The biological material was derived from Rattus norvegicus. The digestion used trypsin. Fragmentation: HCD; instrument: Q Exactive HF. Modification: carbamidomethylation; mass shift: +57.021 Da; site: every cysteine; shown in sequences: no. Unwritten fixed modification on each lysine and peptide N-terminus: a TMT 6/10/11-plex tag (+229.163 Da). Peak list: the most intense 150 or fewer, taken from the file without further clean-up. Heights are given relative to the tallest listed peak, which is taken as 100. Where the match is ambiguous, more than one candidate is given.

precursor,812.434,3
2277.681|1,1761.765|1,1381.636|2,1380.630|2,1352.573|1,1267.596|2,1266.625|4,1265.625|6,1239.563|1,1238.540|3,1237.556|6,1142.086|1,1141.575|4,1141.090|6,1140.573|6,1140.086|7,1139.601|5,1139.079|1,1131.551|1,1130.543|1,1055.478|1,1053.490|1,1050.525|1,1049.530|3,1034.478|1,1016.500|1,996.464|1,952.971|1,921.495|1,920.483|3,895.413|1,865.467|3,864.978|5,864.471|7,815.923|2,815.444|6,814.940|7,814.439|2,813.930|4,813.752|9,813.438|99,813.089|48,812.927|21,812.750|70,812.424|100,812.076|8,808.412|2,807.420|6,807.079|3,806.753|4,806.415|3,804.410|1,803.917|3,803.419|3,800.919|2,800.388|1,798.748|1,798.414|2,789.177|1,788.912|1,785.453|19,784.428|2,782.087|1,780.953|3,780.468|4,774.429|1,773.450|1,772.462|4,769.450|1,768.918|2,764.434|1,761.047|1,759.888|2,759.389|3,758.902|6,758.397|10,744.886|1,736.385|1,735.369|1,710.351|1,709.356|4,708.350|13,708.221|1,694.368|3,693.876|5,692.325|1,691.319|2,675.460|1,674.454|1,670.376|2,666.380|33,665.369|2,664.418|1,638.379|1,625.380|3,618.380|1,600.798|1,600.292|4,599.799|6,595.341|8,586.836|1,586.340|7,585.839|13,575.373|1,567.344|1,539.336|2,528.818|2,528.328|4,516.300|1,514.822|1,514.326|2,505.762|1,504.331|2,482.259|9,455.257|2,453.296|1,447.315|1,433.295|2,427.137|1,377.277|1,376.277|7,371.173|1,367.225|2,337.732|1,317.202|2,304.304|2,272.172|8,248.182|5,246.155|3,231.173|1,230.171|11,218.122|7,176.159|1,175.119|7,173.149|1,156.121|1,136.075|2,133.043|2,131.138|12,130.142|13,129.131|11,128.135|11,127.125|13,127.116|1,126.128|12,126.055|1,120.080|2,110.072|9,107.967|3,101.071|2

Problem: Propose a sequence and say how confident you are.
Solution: SKPFHDSEELVPLCYR
Reliability: 0.99
Other candidates: none

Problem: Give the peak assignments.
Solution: {"110.072": "Imm-H", "120.080": "Imm-F", "126.128": "reporter", "127.125": "reporter", "128.135": "reporter", "129.131": "reporter", "130.142": "reporter", "131.138": "reporter", "133.043": "Imm-C(cam)", "136.075": "Imm-Y", "175.119": "y1", "230.171": "tag ion", "231.173": "tag ion isotope", "317.202": "b1", "337.732": "b2++", "371.173": "int. PLC", "528.328": "b5++", "585.839": "b6++", "586.340": "b6++ isotope", "691.319": "y5-NH3", "692.325": "y5-NH3 isotope", "693.876": "b8++", "708.350": "y5", "709.356": "y5 isotope", "758.397": "b9++", "758.902": "b9++ isotope", "807.420": "y6", "814.940": "b10++", "815.444": "b10++ isotope", "864.471": "b11++", "864.978": "b11++ isotope", "1265.625": "y10", "1266.625": "y10 isotope"}